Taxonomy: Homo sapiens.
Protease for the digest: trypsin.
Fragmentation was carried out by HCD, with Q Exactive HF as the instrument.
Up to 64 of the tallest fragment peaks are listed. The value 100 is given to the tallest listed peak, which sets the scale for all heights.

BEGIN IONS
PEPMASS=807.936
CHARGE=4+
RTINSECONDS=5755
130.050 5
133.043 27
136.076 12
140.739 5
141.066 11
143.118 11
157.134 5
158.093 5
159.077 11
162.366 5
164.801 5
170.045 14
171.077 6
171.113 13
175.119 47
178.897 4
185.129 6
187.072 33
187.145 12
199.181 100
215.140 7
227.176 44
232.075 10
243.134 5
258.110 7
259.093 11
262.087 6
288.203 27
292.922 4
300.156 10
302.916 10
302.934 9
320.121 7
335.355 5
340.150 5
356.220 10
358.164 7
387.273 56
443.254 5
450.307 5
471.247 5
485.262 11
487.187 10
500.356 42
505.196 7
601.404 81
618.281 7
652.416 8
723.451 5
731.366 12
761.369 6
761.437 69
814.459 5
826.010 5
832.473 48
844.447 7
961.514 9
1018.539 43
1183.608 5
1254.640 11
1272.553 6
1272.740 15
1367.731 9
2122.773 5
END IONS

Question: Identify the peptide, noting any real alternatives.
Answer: LIEEVM(ox)IGEDKLIHFSGVALGEAC(cam)TIVLR (confidence 99%)

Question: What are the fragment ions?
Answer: 175.12: y1 | 288.20: y2 | 387.27: y3 | 500.36: y4 | 601.40: y5 | 761.44: y6 | 832.47: y7 | 961.51: y8 | 1018.54: y9 | 227.18: b2 | 356.22: b3 | 485.26: b4 | 731.37: b6 | 844.45: b7 | 158.09: y1-NH3 | 814.46: y7-H2O | 199.18: a2 | 143.12: int IG-CO | 157.13: int AL-CO | 159.08: int GE-CO | 171.11: int IG | 185.13: int AL | 187.07: int GE | 187.15: int TI-CO | 215.14: int TI | 232.08: int AC(cam) | 243.13: int IE | 258.11: int GEA | 259.09: int EE | 262.09: int C(cam)T | 300.16: int IGE | 340.15: int EEV-H2O | 358.16: int EEV | 471.25: int IEEV | 505.20: int EEVM(ox) | 133.04: imm. C(cam)

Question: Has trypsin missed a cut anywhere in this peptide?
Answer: 1 left uncut: after K11.